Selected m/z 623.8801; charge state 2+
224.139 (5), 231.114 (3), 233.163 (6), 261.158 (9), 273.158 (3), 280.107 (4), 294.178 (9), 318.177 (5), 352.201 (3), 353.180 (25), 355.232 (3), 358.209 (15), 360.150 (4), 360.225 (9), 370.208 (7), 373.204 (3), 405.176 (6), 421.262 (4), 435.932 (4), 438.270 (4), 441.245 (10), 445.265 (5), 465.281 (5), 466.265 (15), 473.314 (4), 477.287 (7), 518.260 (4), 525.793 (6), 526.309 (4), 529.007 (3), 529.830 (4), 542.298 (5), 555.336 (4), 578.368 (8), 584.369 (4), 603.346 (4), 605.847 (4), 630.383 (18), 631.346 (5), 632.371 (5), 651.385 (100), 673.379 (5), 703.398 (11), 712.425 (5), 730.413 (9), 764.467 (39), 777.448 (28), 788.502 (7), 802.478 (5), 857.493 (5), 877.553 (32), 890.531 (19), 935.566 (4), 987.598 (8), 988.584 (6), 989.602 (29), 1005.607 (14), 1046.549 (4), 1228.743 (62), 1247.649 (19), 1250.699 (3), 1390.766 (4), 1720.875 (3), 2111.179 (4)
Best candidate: QLQLLPLFFK (confidence 99%)
Modified residues: none | Monoisotopic mass: 1245.7485 Da | Error: -2.3 ppm | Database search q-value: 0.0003 | Specificity: one end was not made by the enzyme | Order not shown by the fragments: Q1-L2, P6-L7, F9-K10
Explained peaks: b2-H2O (224.139) | int(LF-CO) (233.163) | int(LF) (261.158) | y2 (294.178) | b3-H2O (352.201) | b3-NH3 (353.180) | int(LQL) (355.232) | int(PLF) (358.209) | b3 (370.208) | y3 (441.245) | b4-H2O (465.281) | b4-NH3 (466.265) | b5-H2O (578.368) | y5 (651.385) | y6 (764.467) | b7-H2O (788.502) | y7 (877.553) | b8-H2O (935.566) | y8-NH3 (988.584) | y8 (1005.607)

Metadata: The sample is from Mus musculus. Digest: trypsin. Which instrument? timsTOF Pro. Processing: isotope clusters collapsed and converted to charge 1; other peaks left as measured.